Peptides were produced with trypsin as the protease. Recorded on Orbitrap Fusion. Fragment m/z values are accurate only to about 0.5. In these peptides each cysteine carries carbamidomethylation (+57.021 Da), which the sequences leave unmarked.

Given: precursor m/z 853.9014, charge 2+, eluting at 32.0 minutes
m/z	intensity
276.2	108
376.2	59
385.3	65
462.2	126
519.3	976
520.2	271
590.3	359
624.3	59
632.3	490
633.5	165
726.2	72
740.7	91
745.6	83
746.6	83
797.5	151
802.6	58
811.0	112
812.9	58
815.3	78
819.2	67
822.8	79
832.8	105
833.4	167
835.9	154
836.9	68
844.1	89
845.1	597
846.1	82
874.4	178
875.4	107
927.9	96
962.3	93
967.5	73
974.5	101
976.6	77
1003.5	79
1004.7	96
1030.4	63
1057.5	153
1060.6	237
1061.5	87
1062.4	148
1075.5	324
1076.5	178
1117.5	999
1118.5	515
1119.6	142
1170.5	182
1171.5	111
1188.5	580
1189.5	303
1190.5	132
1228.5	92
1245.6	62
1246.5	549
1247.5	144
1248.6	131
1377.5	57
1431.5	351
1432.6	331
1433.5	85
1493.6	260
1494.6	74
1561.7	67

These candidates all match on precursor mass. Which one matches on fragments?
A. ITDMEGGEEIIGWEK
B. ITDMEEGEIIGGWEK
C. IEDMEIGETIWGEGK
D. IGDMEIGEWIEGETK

(A)
Matching b and y ions: 20 for A, 13 for B, 2 for C and 2 for D.

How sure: 99%
Annotation:
  276.2 y2
  462.2 y3
  519.3 y4
  632.3 y5
  745.6 y6
  874.4 y7
  1003.5 y8
  1060.6 y9
  1117.5 y10
  1246.5 y11
  1377.5 y12
  797.5 y14++
  590.3 b5
  833.4 b8
  962.3 b9
  1075.5 b10
  1188.5 b11
  1245.6 b12
  1431.5 b13
  815.3 b8-H2O
  1057.5 b10-H2O
  1170.5 b11-H2O
  1228.5 y11-H2O or b12-NH3
  845.1 p-H2O++
  520.2 y4 isotope
  633.5 y5 isotope
  875.4 y7 isotope
  1061.5 y9 isotope
  1076.5 b10 isotope
  1118.5 y10 isotope
  1171.5 b11-H2O isotope
  1189.5 b11 isotope
  1247.5 y11 isotope
  1432.6 b13 isotope